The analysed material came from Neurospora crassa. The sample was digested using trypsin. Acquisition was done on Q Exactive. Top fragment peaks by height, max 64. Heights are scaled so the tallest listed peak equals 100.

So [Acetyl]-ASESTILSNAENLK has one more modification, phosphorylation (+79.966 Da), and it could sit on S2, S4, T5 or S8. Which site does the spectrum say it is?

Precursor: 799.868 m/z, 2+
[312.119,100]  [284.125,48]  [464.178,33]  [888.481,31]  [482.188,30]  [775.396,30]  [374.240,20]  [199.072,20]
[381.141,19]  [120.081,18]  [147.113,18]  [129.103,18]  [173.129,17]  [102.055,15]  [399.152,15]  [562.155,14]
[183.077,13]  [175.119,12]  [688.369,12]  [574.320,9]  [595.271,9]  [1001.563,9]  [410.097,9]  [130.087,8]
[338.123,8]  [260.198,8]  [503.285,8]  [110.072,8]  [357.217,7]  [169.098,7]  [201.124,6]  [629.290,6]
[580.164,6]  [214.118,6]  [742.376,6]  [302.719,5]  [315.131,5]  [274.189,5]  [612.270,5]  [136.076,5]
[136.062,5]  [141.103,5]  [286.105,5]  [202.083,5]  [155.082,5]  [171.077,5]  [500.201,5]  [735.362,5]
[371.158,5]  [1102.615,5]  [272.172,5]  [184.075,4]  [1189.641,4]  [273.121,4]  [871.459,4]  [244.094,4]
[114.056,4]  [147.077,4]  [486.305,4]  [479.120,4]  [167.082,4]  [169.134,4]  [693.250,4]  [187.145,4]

[Acetyl]-AS[Phospho]ESTILSNAENLK, with S2 as the site. Fits S2, not S4: b3+ at 410.097 and y11+ at 1189.641. The evidence from b3+ at 410.097, y10+ at 1102.615 and y11+ at 1189.641 fits S2 and not T5. Fits S2, not S8: y7+ at 775.396, y8+ at 888.481 and y9+ at 1001.563.

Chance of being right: 99%
Peak assignments: 147.113 -> y1+, 260.198 -> y2+, 374.240 -> y3+, 503.285 -> y4+, 574.320 -> y5+, 688.369 -> y6+, 775.396 -> y7+, 888.481 -> y8+, 1001.563 -> y9+, 1102.615 -> y10+, 1189.641 -> y11+, 114.056 -> b1+, 410.097 -> b3+, 129.103 -> y1-H2O+, 130.087 -> y1-NH3+, 357.217 -> y3-NH3+, 871.459 -> y8-NH3+, 183.077 -> b2-H3PO4+, 312.119 -> b3-H3PO4+, 399.152 -> b4-H3PO4+, 479.120 -> b4-H2O+, 500.201 -> b5-H3PO4+, 580.164 -> b5-H2O+, 693.250 -> b6-H2O+, 173.129 -> LS-CO internal, 201.124 -> LS internal, 202.083 -> SN internal, 244.094 -> EN internal, 273.121 -> SNA internal, 315.131 -> NAE internal, 102.055 -> imm E